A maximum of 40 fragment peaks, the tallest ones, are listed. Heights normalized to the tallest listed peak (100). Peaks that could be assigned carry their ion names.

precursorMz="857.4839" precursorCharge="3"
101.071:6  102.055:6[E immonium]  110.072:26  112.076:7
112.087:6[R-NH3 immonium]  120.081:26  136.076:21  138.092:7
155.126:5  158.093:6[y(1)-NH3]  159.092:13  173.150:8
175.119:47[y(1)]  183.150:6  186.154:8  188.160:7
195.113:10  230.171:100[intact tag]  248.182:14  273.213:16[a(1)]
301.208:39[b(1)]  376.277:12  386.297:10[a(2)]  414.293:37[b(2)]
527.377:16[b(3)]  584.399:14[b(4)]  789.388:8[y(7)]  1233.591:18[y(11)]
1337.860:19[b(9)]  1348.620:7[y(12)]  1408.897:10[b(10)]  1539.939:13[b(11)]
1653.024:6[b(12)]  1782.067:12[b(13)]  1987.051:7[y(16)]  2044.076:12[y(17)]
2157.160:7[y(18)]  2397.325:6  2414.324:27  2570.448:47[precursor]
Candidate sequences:
1. [TMT6plex]-ALLGPALK[TMT6plex]DAMLELNASNDR: 99%
Mods: a TMT 6/10/11-plex tag on the N-terminus and a TMT 6/10/11-plex tag on K8
Formula: C106[13C]8H194N28[15N]2O34S
Calculated monoisotopic mass: 2569.4304 Da
Explained intensity: 69%
Bonds covered: 11 of 19
Observed mass: 2569.430 Da
Residues whose order the peaks leave open: P5-K8, L14-D19

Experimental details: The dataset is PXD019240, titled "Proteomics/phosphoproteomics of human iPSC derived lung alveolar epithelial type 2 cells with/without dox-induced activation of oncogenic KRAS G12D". The sample analysed here came from Homo sapiens. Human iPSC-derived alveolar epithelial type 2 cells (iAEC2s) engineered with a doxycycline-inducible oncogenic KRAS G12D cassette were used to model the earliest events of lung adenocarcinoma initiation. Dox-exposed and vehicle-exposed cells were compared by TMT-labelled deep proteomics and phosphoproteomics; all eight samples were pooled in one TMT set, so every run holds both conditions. Conditions of this sample: strain: iPSC line with NKX2-1 GFP and SFTPC tdTomato reporters; material: iPSC-derived alveolar epithelial type 2 cells; genotype: doxycycline-inducible KRAS G12D in AAVS1; extract: whole proteome; tmt mix: doxycycline vs vehicle. The sample was digested using trypsin. The instrument used was Q Exactive HF-X. Charge deconvolution was applied to those fragments whose charge was readable.